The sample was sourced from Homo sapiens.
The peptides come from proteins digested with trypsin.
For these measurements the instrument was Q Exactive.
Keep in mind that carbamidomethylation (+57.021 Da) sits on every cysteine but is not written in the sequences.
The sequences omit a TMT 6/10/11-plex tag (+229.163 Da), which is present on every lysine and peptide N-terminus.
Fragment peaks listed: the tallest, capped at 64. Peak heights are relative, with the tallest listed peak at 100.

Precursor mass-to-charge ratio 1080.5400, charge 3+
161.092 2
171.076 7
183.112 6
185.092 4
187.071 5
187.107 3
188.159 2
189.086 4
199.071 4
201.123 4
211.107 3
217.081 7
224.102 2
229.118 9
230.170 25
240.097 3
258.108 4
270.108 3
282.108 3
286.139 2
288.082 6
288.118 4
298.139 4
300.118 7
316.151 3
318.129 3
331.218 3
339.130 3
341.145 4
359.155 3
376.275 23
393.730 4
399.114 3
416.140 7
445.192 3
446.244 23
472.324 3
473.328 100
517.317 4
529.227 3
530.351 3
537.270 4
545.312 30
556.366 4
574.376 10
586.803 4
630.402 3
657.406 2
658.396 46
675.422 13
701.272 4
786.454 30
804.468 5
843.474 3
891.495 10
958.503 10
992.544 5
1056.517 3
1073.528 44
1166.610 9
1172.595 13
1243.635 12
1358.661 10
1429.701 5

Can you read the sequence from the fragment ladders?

The precursor m/z of 1080.5400 at charge 3+ translates to a neutral mass of 3238.598 Da.

y series (read from the C-terminus; start 19.018, water plus a proton):
y1 376.275: +357.257 = K(+229.16)
y2 473.328: +97.053 = P
y3 574.376: +101.048 = T
y4 675.422: +101.046 = T
y5 804.468: +129.046 = E
y6 891.495: +87.027 = S
y7 992.544: +101.049 = T
y9 1166.610: +174.066 = perhaps S + S
Spacing between the final y ion and MH+: 2073.00 = a gap (residues unknown)

Take a proton (1.007) as the start and read the b series from the N-terminus:
b1 331.218: +330.211 = T with the terminal +229.16
b2 446.244: +115.026 = D
b3 545.312: +99.068 = V
b4 658.396: +113.084 = L/I
b5 786.454: +128.058 = Q
b6 843.474: +57.020 = G
b7 958.503: +115.029 = D
b8 1073.528: +115.025 = D
b9 1172.595: +99.067 = V
b10 1243.635: +71.040 = A
b11 1358.661: +115.026 = D
b12 1429.701: +71.040 = A

Between the cleavages of b 1429.701 and y 1166.610, by the precursor mass: 644.30 = a gap (residues unknown)

From these steps alone: TDVLQGDDVADA<644.30><174.066>TSETTPK. Mass does not tell L from I, so L stands for either.

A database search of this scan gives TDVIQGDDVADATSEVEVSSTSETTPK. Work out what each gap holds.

TSEVEV accounts for the 644.30 gap (calc. 644.302).
SS accounts for the 174.066 gap (calc. 174.064).
Calculated mass 3238.598 Da; observed 3238.598 Da.

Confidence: high
Interpreted peaks: 473.328 y2, 658.396 b4, 1073.528 b8, 786.454 b5, 545.312 b3, 230.170 tag ion, 446.244 b2, 376.275 y1, 1172.595 b9, 675.422 y4, 1243.635 b10, 958.503 b7, 1358.661 b11, 891.495 y6, 574.376 y3, 1166.610 y9, 229.118 internal EV, 416.140 internal QGDD, 171.076 internal TS-H2O, 217.081 internal SE, 300.118 internal TSE-H2O, 288.082 internal GDD, 804.468 y5, 1429.701 b12, 187.071 internal AD, 992.544 y7, 201.123 internal EV-CO, 189.086 internal TS, 199.071 internal SE-H2O, 258.108 internal ADA, 517.317 a3, 298.139 internal SEV-H2O, 393.730 y5-H2O(2+), 288.118 internal DAT, 556.366 y3-H2O, 630.402 a4, 331.218 b1, 318.129 internal TSE, 270.108 internal DAT-H2O, 359.155 internal ADAT, 843.474 b6, 316.151 internal SEV, 187.107 internal VS, 445.192 internal SEVE, 211.107 internal EV-H2O, 657.406 y4-H2O, 286.139 internal DVA, 161.092 internal TS-CO